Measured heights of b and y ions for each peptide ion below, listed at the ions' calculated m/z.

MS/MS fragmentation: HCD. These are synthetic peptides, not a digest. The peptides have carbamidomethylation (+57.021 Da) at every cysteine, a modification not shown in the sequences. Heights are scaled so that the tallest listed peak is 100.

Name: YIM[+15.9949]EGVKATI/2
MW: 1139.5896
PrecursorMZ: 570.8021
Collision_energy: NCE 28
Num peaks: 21
132.102 19 y1
233.150 21 y2
277.155 44 b2
304.187 2 y3
424.190 30 b3
432.282 28 y4
432.728 43 y8++
454.731 5 b8++
489.270 27 y9++
505.255 8 b9++
531.350 7 y5
553.233 5 b4
588.372 29 y6
610.254 5 b5
709.323 11 b6
717.414 34 y7
837.417 2 b7
864.450 100 y8
908.455 12 b8
977.534 7 y9
1009.502 11 b9

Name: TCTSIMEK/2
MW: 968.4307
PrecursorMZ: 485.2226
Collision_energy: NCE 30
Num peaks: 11
147.113 11 y1
262.086 32 b2
276.155 14 y2
363.133 3 b3
407.196 26 y3
434.699 13 y7++
520.280 10 y4
563.249 1 b5
607.312 30 y5
708.360 100 y6
868.390 18 y7

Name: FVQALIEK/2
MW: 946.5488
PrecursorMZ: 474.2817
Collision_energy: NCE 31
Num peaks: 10
147.113 39 y1
247.144 30 b2
276.155 21 y2
375.203 9 b3
389.239 25 y3
400.747 5 y7++
502.324 13 y4
573.361 36 y5
701.419 100 y6
800.488 20 y7

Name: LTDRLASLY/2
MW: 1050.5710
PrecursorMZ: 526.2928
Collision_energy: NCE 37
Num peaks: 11
182.081 76 y1
215.139 5 b2
295.165 12 y2
486.267 16 b4
599.351 8 b5
670.388 21 b6
722.420 9 y6
757.420 100 b7
837.446 19 y7
870.504 26 b8
938.494 24 y8

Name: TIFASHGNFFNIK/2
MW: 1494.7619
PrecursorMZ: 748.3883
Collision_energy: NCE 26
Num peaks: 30
147.113 15 y1
215.139 29 b2
260.197 9 y2
362.207 13 b3
374.240 5 y3
433.245 7 b4
488.238 3 b9++
488.754 12 y8++
520.277 4 b5
521.308 5 y4
532.270 11 y9++
567.788 16 y10++
618.793 7 b11++
641.322 100 y11++
657.336 6 b6
668.377 3 y5
675.336 3 b12++
697.864 6 y12++
714.357 2 b7
782.420 5 y6
828.400 4 b8
839.441 32 y7
975.468 9 b9
976.500 27 y8
1063.532 31 y9
1122.537 7 b10
1134.569 16 y10
1236.580 17 b11
1281.637 24 y11
1349.664 12 b12

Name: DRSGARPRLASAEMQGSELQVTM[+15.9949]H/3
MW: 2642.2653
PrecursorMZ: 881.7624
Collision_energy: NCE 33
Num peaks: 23
156.077 100 y1
272.135 4 b2
303.112 16 y2
359.167 1 b3
404.160 16 y3
448.744 2 b8++
487.226 1 b5
503.228 5 y4
540.805 1 b10++
619.839 1 b12++
631.287 1 y5
643.327 2 b6
684.361 7 b13++
744.371 2 y6
749.881 2 b14++
813.910 3 b15++
842.421 3 b16++
885.937 3 b17++
950.458 6 b18++
1007.000 5 b19++
1071.029 11 b20++
1120.564 4 b21++
1171.088 2 b22++

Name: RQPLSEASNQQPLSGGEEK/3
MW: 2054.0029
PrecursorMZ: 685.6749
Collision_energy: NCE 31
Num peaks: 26
147.113 10 y1
276.155 7 y2
285.167 12 b2
356.193 3 b6++
382.220 3 b3
391.711 6 b7++
408.709 19 y8++
462.219 2 y4
492.249 4 b9++
495.304 12 b4
519.241 12 y5
556.278 21 b10++
582.336 4 b5
593.789 3 y11++
606.273 24 y6
620.307 8 b11++
711.378 21 b6
719.357 8 y7
782.416 22 b7
816.410 100 y8
869.448 17 b8
944.468 6 y9
983.490 12 b9
1072.527 5 y10
1111.549 8 b10
1239.608 12 b11

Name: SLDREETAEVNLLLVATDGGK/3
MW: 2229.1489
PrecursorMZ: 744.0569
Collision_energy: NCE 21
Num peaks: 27
201.123 3 b2
204.134 2 y2
261.156 5 y3
376.183 9 y4
380.714 5 y8++
437.256 3 y9++
477.230 28 y5
493.798 3 y10++
516.236 18 b9++
548.267 58 y6
565.770 21 b10++
622.791 54 b11++
647.336 72 y7
679.333 100 b12++
735.875 66 b13++
760.420 91 y8
792.417 30 b14++
841.952 16 b15++
873.504 60 y9
877.470 7 b16++
902.421 7 b8
986.588 9 y10
1031.464 17 b9
1100.631 15 y11
1130.532 9 b10
1244.575 9 b11
1357.659 7 b12

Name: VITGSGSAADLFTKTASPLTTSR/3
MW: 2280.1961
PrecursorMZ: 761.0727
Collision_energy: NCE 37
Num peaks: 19
175.119 38 y1
213.160 68 b2
262.151 10 y2
363.199 10 y3
464.246 16 y4
577.330 10 y5
674.383 52 y6
761.415 100 y7
832.452 43 y8
912.479 10 y18++
933.500 82 y9
984.505 13 y20++
1035.029 18 y21++
1061.595 42 y10
1162.643 71 y11
1309.711 49 y12
1422.795 19 y13
1537.822 21 y14
1608.859 12 y15

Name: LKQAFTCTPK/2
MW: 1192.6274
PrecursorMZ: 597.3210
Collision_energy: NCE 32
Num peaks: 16
147.113 5 y1
242.186 39 b2
244.166 30 y2
345.213 9 y3
370.245 25 b3
377.184 2 y6++
441.282 4 b4
476.731 2 y8++
505.244 9 y4
540.779 42 y9++
606.292 20 y5
753.360 34 y6
824.397 64 y7
950.476 3 b8
952.456 100 y8
1080.551 2 y9

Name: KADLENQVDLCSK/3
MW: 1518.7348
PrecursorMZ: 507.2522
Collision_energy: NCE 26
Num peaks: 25
147.113 2 y1
200.139 2 b2
234.145 6 y2
279.150 4 b5++
311.647 1 y5++
315.166 3 b3
336.172 12 b6++
361.181 2 y6++
394.175 13 y3
400.201 11 b7++
425.210 1 y7++
428.250 14 b4
449.735 1 b8++
507.249 26 b9++
507.260 26 y4
557.293 22 b5
622.286 100 y5
671.336 12 b6
687.322 1 b12++
721.355 35 y6
799.394 31 b7
849.413 2 y7
898.463 1 b8
963.456 1 y8
1013.490 1 b9

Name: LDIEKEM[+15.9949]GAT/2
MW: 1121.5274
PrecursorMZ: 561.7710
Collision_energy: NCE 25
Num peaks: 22
120.066 44 y1
191.103 8 y2
229.118 95 b2
248.124 1 y3
342.202 23 b3
395.159 3 y4
438.213 2 b7++
447.715 60 y8++
466.723 27 b8++
471.245 22 b4
502.242 40 b9++
505.229 3 y9++
524.202 4 y5
599.340 2 b5
652.297 40 y6
728.383 6 b6
781.340 75 y7
875.418 19 b7
894.424 100 y8
932.439 21 b8
1003.477 46 b9
1009.451 46 y9